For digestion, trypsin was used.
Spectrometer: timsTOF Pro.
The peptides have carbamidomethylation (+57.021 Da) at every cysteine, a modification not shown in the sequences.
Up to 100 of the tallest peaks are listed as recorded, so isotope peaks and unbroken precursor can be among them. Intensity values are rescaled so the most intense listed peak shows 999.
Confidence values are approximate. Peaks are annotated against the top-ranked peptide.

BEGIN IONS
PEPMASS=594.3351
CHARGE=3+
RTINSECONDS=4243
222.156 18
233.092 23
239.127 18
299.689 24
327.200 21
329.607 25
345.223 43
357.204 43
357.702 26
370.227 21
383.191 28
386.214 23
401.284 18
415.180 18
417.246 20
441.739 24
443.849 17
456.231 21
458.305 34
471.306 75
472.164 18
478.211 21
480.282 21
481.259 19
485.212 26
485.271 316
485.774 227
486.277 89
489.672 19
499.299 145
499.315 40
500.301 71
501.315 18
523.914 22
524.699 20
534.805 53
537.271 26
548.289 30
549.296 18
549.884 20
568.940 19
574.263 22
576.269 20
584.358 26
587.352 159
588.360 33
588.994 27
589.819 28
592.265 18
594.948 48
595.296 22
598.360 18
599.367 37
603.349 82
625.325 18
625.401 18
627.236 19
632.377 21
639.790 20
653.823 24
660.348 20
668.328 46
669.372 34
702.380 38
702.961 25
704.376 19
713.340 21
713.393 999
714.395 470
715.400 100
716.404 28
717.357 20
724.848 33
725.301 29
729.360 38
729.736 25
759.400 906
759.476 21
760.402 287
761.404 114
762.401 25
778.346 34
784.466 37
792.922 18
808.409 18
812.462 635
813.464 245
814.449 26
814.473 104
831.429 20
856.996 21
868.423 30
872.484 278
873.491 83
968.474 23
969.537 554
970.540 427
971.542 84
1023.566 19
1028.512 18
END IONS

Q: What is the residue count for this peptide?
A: The peptide has 17 residues.

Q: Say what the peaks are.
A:
* 345.22 = y3 +LGR
* 458.31 = y4 +L
* 587.35 = y5 +E
* 702.38 = y6 +D
* 759.40 = y7 +G
* 872.48 = y8 +I
* 969.54 = y9 +P
* 485.27 = y9++
* 534.81 = y10++ +V
* 386.21 = b4
* 499.30 = b5 +I
* 598.36 = b6 +V
* 299.69 = b6++
* 713.39 = b7 +D
* 357.20 = b7++
* 812.46 = b8 +V
* 471.31 = a5
* 784.47 = a8
* 383.19 = internal PIGD
* 415.18 = internal IGDE
* 357.70 = b7++ M+1
* 485.77 = y9++ M+1
* 486.28 = y9++ M+2
* 500.30 = b5 M+1
* 588.36 = y5 M+1
* 714.40 = b7 M+1
* 715.40 = b7 M+2
* 716.40 = b7 M+3
* 760.40 = y7 M+1
* 761.40 = y7 M+2
* 762.40 = y7 M+3
* 813.46 = b8 M+1
* 814.47 = b8 M+2
* 873.49 = y8 M+1
* 970.54 = y9 M+1
* 971.54 = y9 M+2

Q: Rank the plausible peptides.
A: RTGAIVDVPIGDELLGR
Conf.: 99%